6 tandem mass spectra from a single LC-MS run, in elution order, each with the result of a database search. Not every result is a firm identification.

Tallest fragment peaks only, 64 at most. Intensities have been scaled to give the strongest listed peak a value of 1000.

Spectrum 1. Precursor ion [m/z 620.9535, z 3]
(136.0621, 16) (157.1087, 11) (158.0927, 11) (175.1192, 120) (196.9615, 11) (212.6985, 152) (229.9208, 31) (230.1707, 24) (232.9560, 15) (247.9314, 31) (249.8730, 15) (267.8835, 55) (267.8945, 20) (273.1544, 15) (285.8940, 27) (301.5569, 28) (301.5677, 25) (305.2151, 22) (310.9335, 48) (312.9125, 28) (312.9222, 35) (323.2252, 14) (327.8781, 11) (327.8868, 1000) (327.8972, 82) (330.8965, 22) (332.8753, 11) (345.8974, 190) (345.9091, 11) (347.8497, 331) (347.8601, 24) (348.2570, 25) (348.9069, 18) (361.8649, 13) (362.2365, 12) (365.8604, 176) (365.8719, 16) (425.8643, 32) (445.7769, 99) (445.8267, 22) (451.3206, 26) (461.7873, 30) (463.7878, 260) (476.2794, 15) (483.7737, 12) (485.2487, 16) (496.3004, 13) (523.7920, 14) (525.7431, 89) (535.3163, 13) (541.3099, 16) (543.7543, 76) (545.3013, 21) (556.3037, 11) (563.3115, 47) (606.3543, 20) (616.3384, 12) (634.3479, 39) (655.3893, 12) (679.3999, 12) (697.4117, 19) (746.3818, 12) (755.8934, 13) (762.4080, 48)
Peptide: [TMTpro]-GNSAQHS[Phospho]PSS[Phospho]LRR
Est. probability: 50%
Not ruled out: [TMTpro]-GNSAQHS[Phospho]PS[Phospho]SLRR (prob. 40%)
These differ only in where the modification sits.
Protein: Endonuclease/exonuclease/phosphatase family domain-containing protein 1 (Eepd1, Q3TGW2)
Matched peaks for the leading candidate:
(136.0621, 16)(unassigned) (157.1087, 11)(y1-H2O) (158.0927, 11)(y1-NH3) (175.1192, 120)(y1) (196.9615, 11)(unassigned) (212.6985, 152)(unassigned) (229.9208, 31)(unassigned) (230.1707, 24)(unassigned) (232.9560, 15)(unassigned) (247.9314, 31)(unassigned) (249.8730, 15)(unassigned) (267.8835, 55)(unassigned) (267.8945, 20)(unassigned) (273.1544, 15)(unassigned) (285.8940, 27)(unassigned) (301.5569, 28)(unassigned) (301.5677, 25)(unassigned) (305.2151, 22)(intact tag) (310.9335, 48)(unassigned) (312.9125, 28)(unassigned) (312.9222, 35)(unassigned) (323.2252, 14)(unassigned) (327.8781, 11)(unassigned) (327.8868, 1000)(unassigned) (327.8972, 82)(unassigned) (330.8965, 22)(unassigned) (332.8753, 11)(unassigned) (345.8974, 190)(unassigned) (345.9091, 11)(unassigned) (347.8497, 331)(unassigned) (347.8601, 24)(unassigned) (348.2570, 25)(unassigned) (348.9069, 18)(unassigned) (361.8649, 13)(unassigned) (362.2365, 12)(b1) (365.8604, 176)(unassigned) (365.8719, 16)(unassigned) (425.8643, 32)(unassigned) (445.7769, 99)(unassigned) (445.8267, 22)(unassigned) (451.3206, 26)(unassigned) (461.7873, 30)(unassigned) (463.7878, 260)(unassigned) (476.2794, 15)(b2) (483.7737, 12)(unassigned) (485.2487, 16)(unassigned) (496.3004, 13)(unassigned) (523.7920, 14)(unassigned) (525.7431, 89)(unassigned) (535.3163, 13)(a3) (541.3099, 16)(unassigned) (543.7543, 76)(unassigned) (545.3013, 21)(b3-H2O) (556.3037, 11)(unassigned) (563.3115, 47)(b3) (606.3543, 20)(a4) (616.3384, 12)(b4-H2O) (634.3479, 39)(b4) (655.3893, 12)(unassigned) (679.3999, 12)(unassigned) (697.4117, 19)(y6-H3PO4) (746.3818, 12)(unassigned) (755.8934, 13)(unassigned) (762.4080, 48)(b5)

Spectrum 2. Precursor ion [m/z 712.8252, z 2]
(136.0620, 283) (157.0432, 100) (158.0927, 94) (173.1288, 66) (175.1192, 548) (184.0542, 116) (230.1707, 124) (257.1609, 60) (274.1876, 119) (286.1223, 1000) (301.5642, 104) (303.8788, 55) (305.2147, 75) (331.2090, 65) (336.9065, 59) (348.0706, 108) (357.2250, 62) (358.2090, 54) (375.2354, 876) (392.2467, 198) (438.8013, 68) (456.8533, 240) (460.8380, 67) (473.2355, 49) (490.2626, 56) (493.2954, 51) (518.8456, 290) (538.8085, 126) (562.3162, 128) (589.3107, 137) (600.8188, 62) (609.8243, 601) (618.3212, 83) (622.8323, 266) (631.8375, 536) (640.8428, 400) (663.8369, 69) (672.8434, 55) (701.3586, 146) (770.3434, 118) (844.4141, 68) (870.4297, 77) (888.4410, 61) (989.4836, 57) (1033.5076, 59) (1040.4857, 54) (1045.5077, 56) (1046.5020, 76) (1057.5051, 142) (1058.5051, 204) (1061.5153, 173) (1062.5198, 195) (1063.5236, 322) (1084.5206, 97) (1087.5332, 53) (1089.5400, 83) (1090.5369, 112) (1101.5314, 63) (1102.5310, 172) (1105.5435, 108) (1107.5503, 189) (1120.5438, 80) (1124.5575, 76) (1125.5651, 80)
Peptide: [TMTpro]-STS[Phospho]M[Oxidation]QDTVR
Est. probability: 98%
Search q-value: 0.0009
Protein: SH3 and multiple ankyrin repeat domains protein 3 (Shank3, Q4ACU6)
Order taken from the database: S3-M4
Matched peaks:
(136.0620, 283)(unassigned) (157.0432, 100)(unassigned) (158.0927, 94)(y1-NH3) (173.1288, 66)(unassigned) (175.1192, 548)(y1) (184.0542, 116)(unassigned) (230.1707, 124)(unassigned) (257.1609, 60)(y2-NH3) (274.1876, 119)(y2) (286.1223, 1000)(unassigned) (301.5642, 104)(unassigned) (303.8788, 55)(unassigned) (305.2147, 75)(intact tag) (331.2090, 65)(unassigned) (336.9065, 59)(unassigned) (348.0706, 108)(unassigned) (357.2250, 62)(y3-H2O) (358.2090, 54)(y3-NH3) (375.2354, 876)(y3) (392.2467, 198)(b1) (438.8013, 68)(unassigned) (456.8533, 240)(unassigned) (460.8380, 67)(unassigned) (473.2355, 49)(y4-NH3) (490.2626, 56)(y4) (493.2954, 51)(b2) (518.8456, 290)(unassigned) (538.8085, 126)(unassigned) (562.3162, 128)(b3-H3PO4) (589.3107, 137)(unassigned) (600.8188, 62)(unassigned) (609.8243, 601)(unassigned) (618.3212, 83)(y5) (622.8323, 266)(unassigned) (631.8375, 536)(unassigned) (640.8428, 400)(unassigned) (663.8369, 69)(parent-H3PO4²⁺) (672.8434, 55)(unassigned) (701.3586, 146)(y6-CH4SO) (770.3434, 118)(unassigned) (844.4141, 68)(unassigned) (870.4297, 77)(unassigned) (888.4410, 61)(unassigned) (989.4836, 57)(unassigned) (1033.5076, 59)(unassigned) (1040.4857, 54)(unassigned) (1045.5077, 56)(unassigned) (1046.5020, 76)(unassigned) (1057.5051, 142)(unassigned) (1058.5051, 204)(unassigned) (1061.5153, 173)(unassigned) (1062.5198, 195)(unassigned) (1063.5236, 322)(unassigned) (1084.5206, 97)(unassigned) (1087.5332, 53)(unassigned) (1089.5400, 83)(unassigned) (1090.5369, 112)(unassigned) (1101.5314, 63)(unassigned) (1102.5310, 172)(unassigned) (1105.5435, 108)(unassigned) (1107.5503, 189)(unassigned) (1120.5438, 80)(unassigned) (1124.5575, 76)(unassigned) (1125.5651, 80)(unassigned)

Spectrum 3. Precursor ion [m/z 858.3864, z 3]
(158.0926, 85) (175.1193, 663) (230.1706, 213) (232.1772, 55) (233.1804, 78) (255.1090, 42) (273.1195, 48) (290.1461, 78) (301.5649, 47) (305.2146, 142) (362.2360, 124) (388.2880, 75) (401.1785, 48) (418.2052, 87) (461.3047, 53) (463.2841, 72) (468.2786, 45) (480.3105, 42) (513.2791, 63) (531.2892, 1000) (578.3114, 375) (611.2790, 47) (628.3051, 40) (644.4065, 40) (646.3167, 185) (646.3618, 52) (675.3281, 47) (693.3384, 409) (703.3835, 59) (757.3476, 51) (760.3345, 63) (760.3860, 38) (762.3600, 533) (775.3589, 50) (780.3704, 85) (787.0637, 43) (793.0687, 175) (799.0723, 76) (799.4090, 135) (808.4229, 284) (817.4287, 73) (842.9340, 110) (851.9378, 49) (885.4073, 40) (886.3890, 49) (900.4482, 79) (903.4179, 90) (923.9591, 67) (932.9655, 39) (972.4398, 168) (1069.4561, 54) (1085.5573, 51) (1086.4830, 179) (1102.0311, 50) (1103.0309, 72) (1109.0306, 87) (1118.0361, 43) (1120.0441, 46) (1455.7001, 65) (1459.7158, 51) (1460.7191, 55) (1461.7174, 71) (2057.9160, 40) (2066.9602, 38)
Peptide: [TMTpro]-GTDDS[Phospho]PK[TMTpro]NS[Phospho]QEDLQDR
Est. probability: 99%
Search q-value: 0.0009
Order taken from the database: S5-S9
Matched peaks:
(158.0926, 85)(y1-NH3) (175.1193, 663)(y1) (230.1706, 213)(unassigned) (232.1772, 55)(unassigned) (233.1804, 78)(unassigned) (255.1090, 42)(unassigned) (273.1195, 48)(y2-NH3) (290.1461, 78)(y2) (301.5649, 47)(unassigned) (305.2146, 142)(intact tag) (362.2360, 124)(b1) (388.2880, 75)(unassigned) (401.1785, 48)(y3-NH3) (418.2052, 87)(y3) (461.3047, 53)(unassigned) (463.2841, 72)(b2) (468.2786, 45)(unassigned) (480.3105, 42)(unassigned) (513.2791, 63)(y4-H2O) (531.2892, 1000)(y4) (578.3114, 375)(b3) (611.2790, 47)(unassigned) (628.3051, 40)(y5-H2O) (644.4065, 40)(int PK[TMTpro]N) (646.3167, 185)(y5) (646.3618, 52)(b7-H3PO4²⁺) (675.3281, 47)(b4-H2O) (693.3384, 409)(b4) (703.3835, 59)(b8-H3PO4²⁺) (757.3476, 51)(y6-H2O) (760.3345, 63)(unassigned) (760.3860, 38)(unassigned) (762.3600, 533)(b5-H3PO4) (775.3589, 50)(y6) (780.3704, 85)(unassigned) (787.0637, 43)(unassigned) (793.0687, 175)(unassigned) (799.0723, 76)(unassigned) (799.4090, 135)(unassigned) (808.4229, 284)(y11-H3PO4²⁺) (817.4287, 73)(unassigned) (842.9340, 110)(unassigned) (851.9378, 49)(unassigned) (885.4073, 40)(y7-H2O) (886.3890, 49)(y7-NH3) (900.4482, 79)(unassigned) (903.4179, 90)(y7) (923.9591, 67)(unassigned) (932.9655, 39)(unassigned) (972.4398, 168)(y8-H3PO4) (1069.4561, 54)(unassigned) (1085.5573, 51)(unassigned) (1086.4830, 179)(y9-H3PO4) (1102.0311, 50)(unassigned) (1103.0309, 72)(unassigned) (1109.0306, 87)(unassigned) (1118.0361, 43)(unassigned) (1120.0441, 46)(unassigned) (1455.7001, 65)(unassigned) (1459.7158, 51)(unassigned) (1460.7191, 55)(unassigned) (1461.7174, 71)(unassigned) (2057.9160, 40)(unassigned) (2066.9602, 38)(unassigned)

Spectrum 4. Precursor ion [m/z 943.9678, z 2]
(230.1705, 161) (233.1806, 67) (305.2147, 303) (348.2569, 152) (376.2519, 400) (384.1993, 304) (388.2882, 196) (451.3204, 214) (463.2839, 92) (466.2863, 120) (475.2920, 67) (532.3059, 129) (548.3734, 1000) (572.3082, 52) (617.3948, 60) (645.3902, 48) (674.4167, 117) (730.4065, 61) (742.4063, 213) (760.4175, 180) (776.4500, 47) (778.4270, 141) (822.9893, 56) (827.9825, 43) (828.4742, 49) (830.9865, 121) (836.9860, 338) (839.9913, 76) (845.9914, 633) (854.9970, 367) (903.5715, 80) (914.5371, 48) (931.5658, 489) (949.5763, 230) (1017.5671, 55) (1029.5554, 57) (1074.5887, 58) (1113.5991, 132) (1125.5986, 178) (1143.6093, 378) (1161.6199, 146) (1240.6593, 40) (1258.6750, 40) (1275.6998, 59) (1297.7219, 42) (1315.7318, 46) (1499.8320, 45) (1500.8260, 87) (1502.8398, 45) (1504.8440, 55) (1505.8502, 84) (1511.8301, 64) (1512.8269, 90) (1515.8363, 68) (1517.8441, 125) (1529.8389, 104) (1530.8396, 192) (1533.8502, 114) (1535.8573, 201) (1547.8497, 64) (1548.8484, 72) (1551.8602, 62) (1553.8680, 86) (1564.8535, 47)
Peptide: [TMTpro]-ASS[Phospho]LDTRGS[Phospho]PK[TMTpro]
Est. probability: 98%
Protein: Voltage-dependent calcium channel beta subunit-associated regulatory protein (Cbarp, Q66L44)
Order taken from the database: S3-S9
Matched peaks:
(230.1705, 161)(unassigned) (233.1806, 67)(unassigned) (305.2147, 303)(intact tag) (348.2569, 152)(a1) (376.2519, 400)(b1) (384.1993, 304)(unassigned) (388.2882, 196)(unassigned) (451.3204, 214)(y1) (463.2839, 92)(b2) (466.2863, 120)(y6-H3PO4²⁺) (475.2920, 67)(unassigned) (532.3059, 129)(b3-H3PO4) (548.3734, 1000)(y2) (572.3082, 52)(unassigned) (617.3948, 60)(y3-H3PO4) (645.3902, 48)(b4-H3PO4) (674.4167, 117)(y4-H3PO4) (730.4065, 61)(unassigned) (742.4063, 213)(unassigned) (760.4175, 180)(b5-H3PO4) (776.4500, 47)(unassigned) (778.4270, 141)(unassigned) (822.9893, 56)(unassigned) (827.9825, 43)(unassigned) (828.4742, 49)(unassigned) (830.9865, 121)(unassigned) (836.9860, 338)(unassigned) (839.9913, 76)(unassigned) (845.9914, 633)(unassigned) (854.9970, 367)(unassigned) (903.5715, 80)(unassigned) (914.5371, 48)(unassigned) (931.5658, 489)(y6-H3PO4) (949.5763, 230)(unassigned) (1017.5671, 55)(b7-H3PO4) (1029.5554, 57)(unassigned) (1074.5887, 58)(b8-H3PO4) (1113.5991, 132)(unassigned) (1125.5986, 178)(unassigned) (1143.6093, 378)(unassigned) (1161.6199, 146)(unassigned) (1240.6593, 40)(unassigned) (1258.6750, 40)(unassigned) (1275.6998, 59)(unassigned) (1297.7219, 42)(unassigned) (1315.7318, 46)(unassigned) (1499.8320, 45)(unassigned) (1500.8260, 87)(unassigned) (1502.8398, 45)(unassigned) (1504.8440, 55)(unassigned) (1505.8502, 84)(unassigned) (1511.8301, 64)(unassigned) (1512.8269, 90)(unassigned) (1515.8363, 68)(unassigned) (1517.8441, 125)(unassigned) (1529.8389, 104)(unassigned) (1530.8396, 192)(unassigned) (1533.8502, 114)(unassigned) (1535.8573, 201)(unassigned) (1547.8497, 64)(unassigned) (1548.8484, 72)(unassigned) (1551.8602, 62)(unassigned) (1553.8680, 86)(unassigned) (1564.8535, 47)(unassigned)

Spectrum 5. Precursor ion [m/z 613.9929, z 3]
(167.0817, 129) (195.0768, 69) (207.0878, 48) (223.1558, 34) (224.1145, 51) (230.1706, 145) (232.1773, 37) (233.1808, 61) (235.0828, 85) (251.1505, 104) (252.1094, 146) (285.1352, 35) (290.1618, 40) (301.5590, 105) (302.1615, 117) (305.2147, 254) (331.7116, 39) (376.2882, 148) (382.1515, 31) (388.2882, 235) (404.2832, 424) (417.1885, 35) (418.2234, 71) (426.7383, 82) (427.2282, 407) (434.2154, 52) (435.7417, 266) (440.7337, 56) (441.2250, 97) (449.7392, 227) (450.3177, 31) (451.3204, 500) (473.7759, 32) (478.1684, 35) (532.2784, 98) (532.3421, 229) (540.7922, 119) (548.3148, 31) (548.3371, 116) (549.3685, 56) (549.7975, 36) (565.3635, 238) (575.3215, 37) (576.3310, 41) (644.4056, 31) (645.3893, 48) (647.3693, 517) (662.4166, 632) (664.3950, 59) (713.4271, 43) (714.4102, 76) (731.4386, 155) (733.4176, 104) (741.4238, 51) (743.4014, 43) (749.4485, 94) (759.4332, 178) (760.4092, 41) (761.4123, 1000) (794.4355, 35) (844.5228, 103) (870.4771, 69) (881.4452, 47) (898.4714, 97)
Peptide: [TMTpro]-VQDNHLS[Phospho]PNK[TMTpro]
Est. probability: 99%
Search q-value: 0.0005
Protein: Potassium voltage-gated channel subfamily B member 1 (Kcnb1, Q03717)
Order taken from the database: L6-S7
Matched peaks:
(167.0817, 129)(unassigned) (195.0768, 69)(unassigned) (207.0878, 48)(unassigned) (223.1558, 34)(int HL-CO) (224.1145, 51)(int NH-CO) (230.1706, 145)(unassigned) (232.1773, 37)(unassigned) (233.1808, 61)(unassigned) (235.0828, 85)(unassigned) (251.1505, 104)(int HL) (252.1094, 146)(int NH) (285.1352, 35)(unassigned) (290.1618, 40)(unassigned) (301.5590, 105)(unassigned) (302.1615, 117)(unassigned) (305.2147, 254)(intact tag) (331.7116, 39)(y3²⁺) (376.2882, 148)(a1) (382.1515, 31)(unassigned) (388.2882, 235)(unassigned) (404.2832, 424)(b1) (417.1885, 35)(unassigned) (418.2234, 71)(unassigned) (426.7383, 82)(unassigned) (427.2282, 407)(unassigned) (434.2154, 52)(unassigned) (435.7417, 266)(unassigned) (440.7337, 56)(b5-H2O²⁺) (441.2250, 97)(b5-NH3²⁺) (449.7392, 227)(b5²⁺) (450.3177, 31)(unassigned) (451.3204, 500)(y1) (473.7759, 32)(unassigned) (478.1684, 35)(unassigned) (532.2784, 98)(unassigned) (532.3421, 229)(b2) (540.7922, 119)(b7-H3PO4²⁺) (548.3148, 31)(y7-H3PO4²⁺) (548.3371, 116)(y2-NH3) (549.3685, 56)(unassigned) (549.7975, 36)(unassigned) (565.3635, 238)(y2) (575.3215, 37)(unassigned) (576.3310, 41)(unassigned) (644.4056, 31)(y3-H2O) (645.3893, 48)(y3-NH3) (647.3693, 517)(b3) (662.4166, 632)(y3) (664.3950, 59)(unassigned) (713.4271, 43)(unassigned) (714.4102, 76)(unassigned) (731.4386, 155)(y4-H3PO4) (733.4176, 104)(a4) (741.4238, 51)(unassigned) (743.4014, 43)(b4-H2O) (749.4485, 94)(unassigned) (759.4332, 178)(unassigned) (760.4092, 41)(unassigned) (761.4123, 1000)(b4) (794.4355, 35)(unassigned) (844.5228, 103)(y5-H3PO4) (870.4771, 69)(a5) (881.4452, 47)(b5-NH3) (898.4714, 97)(b5)

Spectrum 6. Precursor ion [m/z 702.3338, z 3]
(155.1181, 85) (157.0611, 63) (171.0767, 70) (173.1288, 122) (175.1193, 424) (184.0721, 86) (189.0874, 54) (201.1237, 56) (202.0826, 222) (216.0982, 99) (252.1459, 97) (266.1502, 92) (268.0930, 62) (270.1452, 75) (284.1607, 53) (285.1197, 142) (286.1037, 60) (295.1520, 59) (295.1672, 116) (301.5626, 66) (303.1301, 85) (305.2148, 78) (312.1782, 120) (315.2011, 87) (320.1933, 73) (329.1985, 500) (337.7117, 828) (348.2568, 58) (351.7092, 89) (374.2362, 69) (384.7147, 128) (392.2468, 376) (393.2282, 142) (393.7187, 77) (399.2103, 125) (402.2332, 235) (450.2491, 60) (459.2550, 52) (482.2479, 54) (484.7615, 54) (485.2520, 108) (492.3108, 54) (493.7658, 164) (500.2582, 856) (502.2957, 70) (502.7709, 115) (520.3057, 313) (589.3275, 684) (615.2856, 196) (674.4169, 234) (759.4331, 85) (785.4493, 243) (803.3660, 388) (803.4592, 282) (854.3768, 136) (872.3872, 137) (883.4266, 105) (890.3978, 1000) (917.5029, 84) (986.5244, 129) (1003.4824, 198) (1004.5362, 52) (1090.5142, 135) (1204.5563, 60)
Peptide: [TMTpro]-SQS[Phospho]LTNSLSTSDTSHR
Est. probability: 98%
Protein: Synapsin-3 (Syn3, Q8JZP2)
Order taken from the database: S3-T5, T10-S11
Matched peaks:
(155.1181, 85)(unassigned) (157.0611, 63)(unassigned) (171.0767, 70)(int ST-H2O) (173.1288, 122)(int SL-CO) (175.1193, 424)(y1) (184.0721, 86)(int NS-H2O) (189.0874, 54)(int ST) (201.1237, 56)(int SL) (202.0826, 222)(int NS) (216.0982, 99)(int TN) (252.1459, 97)(unassigned) (266.1502, 92)(unassigned) (268.0930, 62)(unassigned) (270.1452, 75)(unassigned) (284.1607, 53)(unassigned) (285.1197, 142)(int TNS-H2O) (286.1037, 60)(unassigned) (295.1520, 59)(y2-NH3) (295.1672, 116)(unassigned) (301.5626, 66)(unassigned) (303.1301, 85)(int TNS) (305.2148, 78)(intact tag) (312.1782, 120)(y2) (315.2011, 87)(unassigned) (320.1933, 73)(unassigned) (329.1985, 500)(unassigned) (337.7117, 828)(unassigned) (348.2568, 58)(unassigned) (351.7092, 89)(unassigned) (374.2362, 69)(unassigned) (384.7147, 128)(unassigned) (392.2468, 376)(b1) (393.2282, 142)(unassigned) (393.7187, 77)(unassigned) (399.2103, 125)(y3) (402.2332, 235)(unassigned) (450.2491, 60)(unassigned) (459.2550, 52)(unassigned) (482.2479, 54)(y4-H2O) (484.7615, 54)(unassigned) (485.2520, 108)(unassigned) (492.3108, 54)(a2) (493.7658, 164)(unassigned) (500.2582, 856)(y4) (502.2957, 70)(b2-H2O) (502.7709, 115)(unassigned) (520.3057, 313)(b2) (589.3275, 684)(b3-H3PO4) (615.2856, 196)(y5) (674.4169, 234)(unassigned) (759.4331, 85)(unassigned) (785.4493, 243)(unassigned) (803.3660, 388)(y7) (803.4592, 282)(b5-H3PO4) (854.3768, 136)(unassigned) (872.3872, 137)(y8-H2O) (883.4266, 105)(b5-H2O) (890.3978, 1000)(y8) (917.5029, 84)(b6-H3PO4) (986.5244, 129)(unassigned) (1003.4824, 198)(y9) (1004.5362, 52)(b7-H3PO4) (1090.5142, 135)(y10) (1204.5563, 60)(y11)

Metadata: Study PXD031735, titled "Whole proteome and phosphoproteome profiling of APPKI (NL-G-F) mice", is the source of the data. Sample species: Mus musculus. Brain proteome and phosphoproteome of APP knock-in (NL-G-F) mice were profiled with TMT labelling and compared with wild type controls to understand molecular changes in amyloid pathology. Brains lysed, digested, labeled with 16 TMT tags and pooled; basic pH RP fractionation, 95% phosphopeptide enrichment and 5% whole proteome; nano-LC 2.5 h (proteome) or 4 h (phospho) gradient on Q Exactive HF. Conditions of this sample: material: brain. The digestion used trypsin. Fragmentation was carried out by HCD, with Q Exactive HF as the instrument.